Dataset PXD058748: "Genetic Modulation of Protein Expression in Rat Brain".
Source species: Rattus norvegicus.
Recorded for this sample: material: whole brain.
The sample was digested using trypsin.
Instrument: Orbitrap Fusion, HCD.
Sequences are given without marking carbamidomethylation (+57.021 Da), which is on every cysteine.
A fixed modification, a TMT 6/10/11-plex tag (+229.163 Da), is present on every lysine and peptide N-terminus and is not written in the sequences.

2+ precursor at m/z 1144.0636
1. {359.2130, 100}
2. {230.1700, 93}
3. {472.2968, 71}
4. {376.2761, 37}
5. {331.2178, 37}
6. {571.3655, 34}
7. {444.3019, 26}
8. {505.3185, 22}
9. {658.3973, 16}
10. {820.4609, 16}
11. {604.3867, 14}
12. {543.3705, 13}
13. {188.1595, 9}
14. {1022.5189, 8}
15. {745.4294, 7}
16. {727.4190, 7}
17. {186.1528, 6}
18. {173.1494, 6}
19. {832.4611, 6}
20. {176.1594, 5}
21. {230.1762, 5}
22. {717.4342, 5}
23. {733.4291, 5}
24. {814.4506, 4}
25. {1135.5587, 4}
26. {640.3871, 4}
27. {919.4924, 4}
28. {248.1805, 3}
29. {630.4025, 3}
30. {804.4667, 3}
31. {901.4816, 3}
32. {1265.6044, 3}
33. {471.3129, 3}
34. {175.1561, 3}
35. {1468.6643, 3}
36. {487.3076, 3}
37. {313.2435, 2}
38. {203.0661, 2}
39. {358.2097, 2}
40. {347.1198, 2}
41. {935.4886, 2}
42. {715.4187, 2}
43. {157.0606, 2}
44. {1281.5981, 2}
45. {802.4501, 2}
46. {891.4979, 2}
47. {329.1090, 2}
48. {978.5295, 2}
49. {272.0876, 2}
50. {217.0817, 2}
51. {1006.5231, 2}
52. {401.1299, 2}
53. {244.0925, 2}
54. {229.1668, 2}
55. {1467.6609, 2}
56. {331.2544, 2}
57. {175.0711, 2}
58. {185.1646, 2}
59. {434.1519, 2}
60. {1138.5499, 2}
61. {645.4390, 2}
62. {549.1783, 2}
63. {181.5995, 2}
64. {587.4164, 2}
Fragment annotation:
ion	m/z
int. SS-H2O	157.0606
int. SS	175.0711
int. SD	203.0661
int. SE	217.0817
cleaved tag	230.1700
a1	331.2178
int. SGSD	347.1198
b1	359.2130
y1	376.2761
a2	444.3019
b2	472.2968
y2-H2O	487.3076
y2	505.3185
a3	543.3705
b3	571.3655
y3	604.3867
a4	630.4025
b4-H2O	640.3871
b4	658.3973
y4-H2O	715.4187
a5	717.4342
b5-H2O	727.4190
y4	733.4291
b5	745.4294
y5-H2O	802.4501
a6	804.4667
b6-H2O	814.4506
y5	820.4609
b6	832.4611
a7	891.4979
b7-H2O	901.4816
b7	919.4924
y6	935.4886
a8	978.5295
b8	1006.5231
y7	1022.5189
precursor-NH3²⁺	1135.5587
b11	1265.6044
y10	1281.5981
b13	1467.6609
b13 13C	1468.6643
Best match: ELVSSSSSGSDSDSEVEK (near certain, 99%)
Mods: only the fixed ones | Formula: C87[13C]8H157N21[15N]2O41 | Monoisotopic mass: 2286.1116 Da | Share of listed intensity explained: 90% | Backbone bonds with an ion: 15 of 17 | Order not shown by the fragments: G9-D11